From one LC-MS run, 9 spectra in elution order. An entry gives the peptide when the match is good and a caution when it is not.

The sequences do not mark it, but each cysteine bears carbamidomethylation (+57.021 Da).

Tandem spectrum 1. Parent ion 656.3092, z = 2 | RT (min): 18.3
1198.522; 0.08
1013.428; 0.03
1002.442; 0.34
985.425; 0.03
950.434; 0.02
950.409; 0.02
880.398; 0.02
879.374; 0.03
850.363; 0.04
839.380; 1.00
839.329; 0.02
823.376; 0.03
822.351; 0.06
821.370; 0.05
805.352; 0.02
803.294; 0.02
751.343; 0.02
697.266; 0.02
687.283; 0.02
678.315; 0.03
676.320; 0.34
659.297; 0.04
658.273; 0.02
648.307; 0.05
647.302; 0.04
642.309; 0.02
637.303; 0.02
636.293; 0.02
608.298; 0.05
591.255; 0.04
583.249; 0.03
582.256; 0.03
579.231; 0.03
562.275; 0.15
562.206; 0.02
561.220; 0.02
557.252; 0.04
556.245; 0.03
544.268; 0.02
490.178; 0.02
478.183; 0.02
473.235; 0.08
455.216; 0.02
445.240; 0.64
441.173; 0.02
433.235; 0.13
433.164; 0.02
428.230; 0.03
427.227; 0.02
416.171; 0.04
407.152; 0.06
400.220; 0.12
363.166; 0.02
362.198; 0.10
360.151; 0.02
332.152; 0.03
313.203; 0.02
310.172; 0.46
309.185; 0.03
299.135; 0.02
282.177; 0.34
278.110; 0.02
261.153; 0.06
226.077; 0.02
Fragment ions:
mz,ion
261.153,y3
362.198,y4
433.235,y5
562.275,y6
676.320,y7
839.380,y8
1002.442,y9
1198.522,y11
310.172,b3
473.235,b4
636.293,b5
879.374,b7
950.409,b8
544.268,y6-H2O
659.297,y7-NH3
821.370,y8-H2O
822.351,y8-NH3
985.425,y9-NH3
591.255,y11-NH3^2+
455.216,b4-H2O
282.177,a3
445.240,a4
608.298,a5
647.302,parent-H2O^2+
278.110,int YN
360.151,int N(-nh3)VY
407.152,int YNE
416.171,int NEAT
441.173,int YYN
Putative peptide: IN(-nh3)VYYNEATGGK - 70%

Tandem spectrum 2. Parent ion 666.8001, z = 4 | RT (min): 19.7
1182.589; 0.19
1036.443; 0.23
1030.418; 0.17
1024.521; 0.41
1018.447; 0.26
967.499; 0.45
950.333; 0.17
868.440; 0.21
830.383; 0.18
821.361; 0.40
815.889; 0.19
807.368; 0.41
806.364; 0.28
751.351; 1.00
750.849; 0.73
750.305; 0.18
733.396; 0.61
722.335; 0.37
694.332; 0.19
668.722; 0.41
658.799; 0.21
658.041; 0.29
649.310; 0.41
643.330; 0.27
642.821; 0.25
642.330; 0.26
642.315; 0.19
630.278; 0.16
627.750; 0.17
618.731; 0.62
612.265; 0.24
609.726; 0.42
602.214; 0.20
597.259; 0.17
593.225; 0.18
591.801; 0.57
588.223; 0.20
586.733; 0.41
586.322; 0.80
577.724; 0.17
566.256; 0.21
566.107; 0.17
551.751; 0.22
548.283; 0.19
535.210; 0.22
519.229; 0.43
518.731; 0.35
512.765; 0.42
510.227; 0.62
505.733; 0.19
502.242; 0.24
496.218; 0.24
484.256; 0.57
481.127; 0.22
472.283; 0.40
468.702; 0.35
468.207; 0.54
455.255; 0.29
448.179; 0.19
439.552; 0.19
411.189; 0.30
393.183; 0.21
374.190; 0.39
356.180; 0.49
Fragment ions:
mz,ion
472.283,y4
586.322,y5
733.396,y6
967.499,y8
484.256,y8^2+
1024.521,y9
512.765,y9^2+
548.283,y10^2+
1182.589,y11
591.801,y11^2+
642.330,y12^2+
722.335,y13^2+
750.849,y14^2+
374.190,b3
502.242,b4
649.310,b5
821.361,b7
411.189,b7^2+
468.207,b8^2+
1036.443,b9
518.731,b9^2+
455.255,y4-NH3
806.364,y15-NH3^2+
356.180,b3-H2O
1018.447,b9-H2O
448.179,int QFGD
519.229,b9^2+ isotope
751.351,y14^2+ isotope
Putative peptide: HVHQFGDNTQGCTSAGPHFNPLSR - 99%
Chemical formula: C113H166N38O36S
Error: -12.5 ppm
Termini: one end was not made by the enzyme

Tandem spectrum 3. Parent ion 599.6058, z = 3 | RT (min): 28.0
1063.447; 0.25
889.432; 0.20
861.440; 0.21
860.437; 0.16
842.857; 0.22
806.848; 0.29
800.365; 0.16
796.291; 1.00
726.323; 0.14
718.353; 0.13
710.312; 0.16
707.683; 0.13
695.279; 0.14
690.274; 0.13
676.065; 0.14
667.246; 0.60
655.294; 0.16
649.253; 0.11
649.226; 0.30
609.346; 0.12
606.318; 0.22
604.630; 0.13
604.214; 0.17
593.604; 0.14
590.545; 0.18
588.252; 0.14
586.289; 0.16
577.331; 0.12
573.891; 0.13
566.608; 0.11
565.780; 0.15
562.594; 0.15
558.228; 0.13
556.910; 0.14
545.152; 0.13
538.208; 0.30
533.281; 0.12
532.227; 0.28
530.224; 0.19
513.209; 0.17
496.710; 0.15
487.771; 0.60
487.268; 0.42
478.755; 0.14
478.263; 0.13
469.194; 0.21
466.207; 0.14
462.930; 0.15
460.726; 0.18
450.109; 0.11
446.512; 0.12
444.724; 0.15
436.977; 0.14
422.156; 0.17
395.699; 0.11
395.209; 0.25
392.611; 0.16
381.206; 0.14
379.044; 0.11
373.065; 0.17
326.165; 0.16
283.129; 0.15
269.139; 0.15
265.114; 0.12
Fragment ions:
mz,ion
538.208,y4
667.246,y5
796.291,y6
496.710,y8^2+
1063.447,y9
532.227,y9^2+
806.848,y13^2+
444.724,b8^2+
565.780,b10^2+
593.604,parent-H2O^3+
422.156,int EYE
450.109,int ECC
Putative peptide: LAKEYEAT(-h2o)LEECCAK - 75%; else LAKE(-h2o)YEATLEECCAK - 5%; else LAKEYE(-h2o)ATLEECCAK - 5%
The site of the modification is ambiguous.

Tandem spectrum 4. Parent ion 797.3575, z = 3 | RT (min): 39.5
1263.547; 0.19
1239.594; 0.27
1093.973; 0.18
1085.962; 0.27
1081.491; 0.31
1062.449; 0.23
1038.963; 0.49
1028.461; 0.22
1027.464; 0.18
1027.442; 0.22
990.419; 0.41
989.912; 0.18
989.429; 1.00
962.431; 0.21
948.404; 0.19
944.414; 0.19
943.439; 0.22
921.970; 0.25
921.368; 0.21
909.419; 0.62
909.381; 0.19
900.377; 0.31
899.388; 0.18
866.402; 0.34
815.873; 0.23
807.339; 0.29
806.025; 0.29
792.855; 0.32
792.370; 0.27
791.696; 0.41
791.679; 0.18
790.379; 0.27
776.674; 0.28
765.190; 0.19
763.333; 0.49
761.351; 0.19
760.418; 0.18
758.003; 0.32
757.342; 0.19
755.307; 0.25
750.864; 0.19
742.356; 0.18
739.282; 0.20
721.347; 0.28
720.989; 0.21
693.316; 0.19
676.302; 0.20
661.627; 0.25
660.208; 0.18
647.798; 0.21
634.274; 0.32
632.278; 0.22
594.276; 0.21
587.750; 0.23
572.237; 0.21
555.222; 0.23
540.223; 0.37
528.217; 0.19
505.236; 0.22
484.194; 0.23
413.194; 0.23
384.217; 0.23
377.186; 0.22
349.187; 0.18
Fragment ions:
mz,ion
505.236,y4
634.274,y5
899.388,y7
1027.464,y8
1239.594,y10
792.370,y14^2+
909.419,y16^2+
989.429,y17^2+
1038.963,y18^2+
413.194,b4
807.339,b7
943.439,b17^2+
1093.973,b19^2+
555.222,b5-H2O
791.679,parent-NH3^3+
1028.461,y8 isotope
Putative peptide: TQ(-nh3)TVCSFTDGALVQHQEWDGK - 70%

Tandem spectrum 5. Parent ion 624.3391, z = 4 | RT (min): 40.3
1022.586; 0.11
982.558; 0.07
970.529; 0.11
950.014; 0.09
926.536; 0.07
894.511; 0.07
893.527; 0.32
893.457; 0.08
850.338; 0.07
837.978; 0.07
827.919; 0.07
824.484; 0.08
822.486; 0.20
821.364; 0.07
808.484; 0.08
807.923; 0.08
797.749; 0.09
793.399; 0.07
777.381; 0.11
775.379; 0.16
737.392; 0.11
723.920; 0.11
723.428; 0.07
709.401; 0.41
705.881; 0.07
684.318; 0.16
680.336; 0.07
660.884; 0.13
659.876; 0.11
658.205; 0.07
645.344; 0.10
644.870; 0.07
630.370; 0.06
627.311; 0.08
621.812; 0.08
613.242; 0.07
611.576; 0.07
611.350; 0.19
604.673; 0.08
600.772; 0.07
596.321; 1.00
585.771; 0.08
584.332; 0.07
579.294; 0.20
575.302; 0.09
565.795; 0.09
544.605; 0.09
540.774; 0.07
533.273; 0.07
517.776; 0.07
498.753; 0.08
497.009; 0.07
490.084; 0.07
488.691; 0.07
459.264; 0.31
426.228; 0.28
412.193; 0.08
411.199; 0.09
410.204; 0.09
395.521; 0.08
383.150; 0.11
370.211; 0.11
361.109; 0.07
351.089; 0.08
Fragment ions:
mz,ion
459.264,y4
596.321,y5
709.401,y6
822.486,y7
893.527,y8
611.350,y11^2+
659.876,y12^2+
723.920,y13^2+
627.311,b6
684.318,b7
411.199,b8^2+
737.392,b14^2+
893.457,b17^2+
950.014,b18^2+
579.294,y5-NH3
982.558,y18-NH3^2+
383.150,b4-NH3
827.919,b16-H2O^2+
426.228,int PSIQ
Putative peptide: QT(-h2o)TSNLGHLNKPSIQALIHGLNR - 35%; else QTT(-h2o)SNLGHLNKPSIQALIHGLNR - 30%; else QTTS(-h2o)NLGHLNKPSIQALIHGLNR - 25%
The site of the modification is ambiguous.

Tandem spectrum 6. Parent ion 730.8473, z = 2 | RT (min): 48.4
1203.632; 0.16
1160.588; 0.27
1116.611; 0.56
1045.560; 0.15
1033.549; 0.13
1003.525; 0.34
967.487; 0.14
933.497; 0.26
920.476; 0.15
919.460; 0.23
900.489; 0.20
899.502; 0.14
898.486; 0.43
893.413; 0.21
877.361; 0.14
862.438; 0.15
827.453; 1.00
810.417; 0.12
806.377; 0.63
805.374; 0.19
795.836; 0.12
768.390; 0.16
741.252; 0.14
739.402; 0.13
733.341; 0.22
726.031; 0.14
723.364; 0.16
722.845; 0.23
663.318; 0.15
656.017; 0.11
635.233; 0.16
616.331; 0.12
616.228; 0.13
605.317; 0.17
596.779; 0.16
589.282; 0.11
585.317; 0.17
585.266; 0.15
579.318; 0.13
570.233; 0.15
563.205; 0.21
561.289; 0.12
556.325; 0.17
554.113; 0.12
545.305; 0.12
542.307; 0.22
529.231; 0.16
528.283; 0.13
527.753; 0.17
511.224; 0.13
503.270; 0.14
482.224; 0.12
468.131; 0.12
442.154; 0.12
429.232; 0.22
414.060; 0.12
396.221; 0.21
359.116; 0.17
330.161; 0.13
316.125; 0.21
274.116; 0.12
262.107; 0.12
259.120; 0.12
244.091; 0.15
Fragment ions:
mz,ion
827.453,y7
898.486,y8
1045.560,y9
359.116,b4
563.205,b6
616.228,b7-H2O
Putative peptide: GDEGGFAPNILENK - 90%
Chemical formula: C63H97N17O23
Error: -9.8 ppm
Termini: one end was not made by the enzyme

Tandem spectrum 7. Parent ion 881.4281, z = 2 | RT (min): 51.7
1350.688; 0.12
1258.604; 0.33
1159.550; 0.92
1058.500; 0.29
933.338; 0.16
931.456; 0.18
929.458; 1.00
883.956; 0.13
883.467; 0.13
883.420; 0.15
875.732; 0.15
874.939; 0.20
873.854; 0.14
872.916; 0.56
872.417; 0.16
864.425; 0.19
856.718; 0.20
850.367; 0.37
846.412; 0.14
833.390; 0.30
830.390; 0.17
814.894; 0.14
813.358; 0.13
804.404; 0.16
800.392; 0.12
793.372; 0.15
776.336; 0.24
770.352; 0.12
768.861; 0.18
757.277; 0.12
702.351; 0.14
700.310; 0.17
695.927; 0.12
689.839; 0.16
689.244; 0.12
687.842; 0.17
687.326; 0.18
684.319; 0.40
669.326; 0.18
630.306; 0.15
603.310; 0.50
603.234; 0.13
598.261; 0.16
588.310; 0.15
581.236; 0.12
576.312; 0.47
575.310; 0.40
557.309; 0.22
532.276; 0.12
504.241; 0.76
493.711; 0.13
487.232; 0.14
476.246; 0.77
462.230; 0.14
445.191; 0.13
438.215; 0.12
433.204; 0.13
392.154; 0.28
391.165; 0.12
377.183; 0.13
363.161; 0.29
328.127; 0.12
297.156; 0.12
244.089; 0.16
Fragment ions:
mz,ion
830.390,y9
929.458,y10
1058.500,y11
1159.550,y12
1258.604,y13
244.089,b3
391.165,b4
504.241,b5
603.310,b6
833.390,b8
684.319,y8-NH3
813.358,y9-NH3
363.161,a4
476.246,a5
575.310,a6
872.417,parent-H2O^2+
872.916,parent-NH3^2+
Putative peptide: GADFLVTEVENGGSLGS(-h2o)K - 15%; else GADFLVTEVENGGS(-h2o)LGSK - 15%; else GADFLVTEVE(-h2o)NGGSLGSK - 5%
The site of the modification is ambiguous.

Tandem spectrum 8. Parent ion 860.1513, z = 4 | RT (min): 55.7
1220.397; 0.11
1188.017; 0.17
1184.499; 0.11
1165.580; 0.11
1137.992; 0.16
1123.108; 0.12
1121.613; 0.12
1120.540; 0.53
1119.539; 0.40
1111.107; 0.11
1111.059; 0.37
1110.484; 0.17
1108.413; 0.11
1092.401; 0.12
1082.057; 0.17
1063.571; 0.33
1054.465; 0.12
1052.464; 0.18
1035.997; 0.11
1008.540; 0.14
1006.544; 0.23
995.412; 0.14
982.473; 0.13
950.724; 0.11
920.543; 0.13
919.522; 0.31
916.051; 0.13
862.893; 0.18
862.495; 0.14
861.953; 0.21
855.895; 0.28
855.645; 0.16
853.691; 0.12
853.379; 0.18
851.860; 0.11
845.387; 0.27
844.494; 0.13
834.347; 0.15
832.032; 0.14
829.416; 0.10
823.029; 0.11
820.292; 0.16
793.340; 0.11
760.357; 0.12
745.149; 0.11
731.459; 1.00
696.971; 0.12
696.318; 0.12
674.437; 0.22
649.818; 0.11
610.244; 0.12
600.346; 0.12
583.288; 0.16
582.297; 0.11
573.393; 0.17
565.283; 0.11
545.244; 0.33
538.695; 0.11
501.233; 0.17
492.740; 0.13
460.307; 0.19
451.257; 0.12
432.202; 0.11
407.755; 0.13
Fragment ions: -
Putative peptide: unidentified

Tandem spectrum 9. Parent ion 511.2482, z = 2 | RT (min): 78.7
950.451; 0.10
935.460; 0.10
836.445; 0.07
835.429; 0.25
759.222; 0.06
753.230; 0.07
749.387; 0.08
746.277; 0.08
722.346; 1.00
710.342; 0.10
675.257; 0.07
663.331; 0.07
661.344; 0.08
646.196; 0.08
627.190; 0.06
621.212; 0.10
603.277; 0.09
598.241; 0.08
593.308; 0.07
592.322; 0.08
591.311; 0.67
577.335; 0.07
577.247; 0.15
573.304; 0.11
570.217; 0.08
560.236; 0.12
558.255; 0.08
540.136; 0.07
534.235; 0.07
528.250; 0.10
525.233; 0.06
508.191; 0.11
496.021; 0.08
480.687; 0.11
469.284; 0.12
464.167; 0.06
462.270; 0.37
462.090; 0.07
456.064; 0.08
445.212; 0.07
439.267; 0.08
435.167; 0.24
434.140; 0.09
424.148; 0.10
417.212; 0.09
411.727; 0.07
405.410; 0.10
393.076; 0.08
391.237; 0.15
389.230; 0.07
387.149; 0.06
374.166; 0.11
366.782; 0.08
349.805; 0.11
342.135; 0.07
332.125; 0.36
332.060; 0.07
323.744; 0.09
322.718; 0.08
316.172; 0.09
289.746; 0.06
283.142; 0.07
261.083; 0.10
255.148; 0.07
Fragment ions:
mz,ion
391.237,y3
462.270,y4
591.311,y5
722.346,y6
835.429,y7
950.451,y8
560.236,b5
573.304,y5-H2O
332.125,int MEA
Putative peptide: ADIMEAMLK - 99%
Chemical formula: C43H76N10O14S2
Error: -16.2 ppm
Termini: one end was not made by the enzyme

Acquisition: Experimental condition: organism: Macaca fascicularis; material: sperm. Proteolysis was carried out with trypsin. The mass spectrometer used for acquisition was timsTOF Pro.